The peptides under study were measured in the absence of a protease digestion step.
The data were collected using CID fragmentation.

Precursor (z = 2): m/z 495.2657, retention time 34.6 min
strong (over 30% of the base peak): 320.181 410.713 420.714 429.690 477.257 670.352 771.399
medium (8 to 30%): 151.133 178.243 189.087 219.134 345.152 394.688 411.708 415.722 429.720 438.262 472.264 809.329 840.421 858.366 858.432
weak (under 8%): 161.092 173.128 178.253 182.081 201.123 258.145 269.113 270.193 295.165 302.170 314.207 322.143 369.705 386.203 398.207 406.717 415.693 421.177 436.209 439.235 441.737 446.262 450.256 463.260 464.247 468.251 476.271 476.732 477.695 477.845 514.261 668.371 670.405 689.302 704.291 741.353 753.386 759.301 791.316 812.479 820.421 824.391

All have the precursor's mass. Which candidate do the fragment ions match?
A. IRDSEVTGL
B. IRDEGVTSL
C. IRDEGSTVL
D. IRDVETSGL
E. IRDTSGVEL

Result: B, IRDEGVTSL.

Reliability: 99%
Peak annotations: 161.092 TS-28 internal | 189.087 TS internal | 201.123 y2-18 | 219.134 y2 | 258.145 GVT internal | 270.193 b2 | 302.170 y3-18 | 320.181 y3 | 386.203 b7^2 | 420.714 b8-18^2 | 429.720 b8^2 | 476.271 y5 | 514.261 b4 | 670.352 b6 | 753.386 b7-18 | 771.399 b7 | 840.421 b8-18 | 858.432 b8